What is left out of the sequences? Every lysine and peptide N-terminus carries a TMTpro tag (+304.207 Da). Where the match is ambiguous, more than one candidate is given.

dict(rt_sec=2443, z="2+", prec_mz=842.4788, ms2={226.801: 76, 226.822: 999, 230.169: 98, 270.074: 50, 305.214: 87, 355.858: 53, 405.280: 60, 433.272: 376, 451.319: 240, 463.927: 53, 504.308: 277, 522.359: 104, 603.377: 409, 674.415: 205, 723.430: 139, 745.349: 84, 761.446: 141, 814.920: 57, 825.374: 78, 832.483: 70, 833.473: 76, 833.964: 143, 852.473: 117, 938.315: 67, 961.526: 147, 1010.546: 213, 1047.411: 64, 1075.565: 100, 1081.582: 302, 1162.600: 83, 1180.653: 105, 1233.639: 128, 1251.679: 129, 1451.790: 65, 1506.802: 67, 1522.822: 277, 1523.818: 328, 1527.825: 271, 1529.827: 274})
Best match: QAVASAENSAK, probability 99%
Mods: only the fixed ones
Elemental formula: C59[13C]14H124N16[15N]4O24
Theoretical neutral mass: 1682.9448 Da
Share of listed intensity explained: 55%
Backbone bonds with an ion: 10 of 10
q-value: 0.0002
Taxon: Bdellovibrio bacteriovorus
Neutral mass: 1682.943 Da
Order taken from the database: none
Assignments: 305.214 (whole tag), 405.280 (a1), 433.272 (b1), 451.319 (y1), 504.308 (b2), 522.359 (y2), 603.377 (b3), 674.415 (b4), 723.430 (y4), 761.446 (b5), 832.483 (b6), 833.473 (p-H2O^2), 833.964 (p-NH3^2), 852.473 (y5), 961.526 (b7), 1010.546 (y7), 1075.565 (b8), 1081.582 (y8), 1162.600 (b9), 1180.653 (y9), 1233.639 (b10), 1251.679 (y10)

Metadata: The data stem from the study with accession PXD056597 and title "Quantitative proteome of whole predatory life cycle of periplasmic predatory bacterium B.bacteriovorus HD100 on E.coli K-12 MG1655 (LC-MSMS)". The sample under study is from Bdellovibrio bacteriovorus HD100. Recorded for this sample: strain: HD100 and K-12 MG1655; material: cell pellet; genotype: wild type; medium: Ca/HEPES buffer. Protease for the digest: trypsin. Run on Orbitrap Fusion Lumos.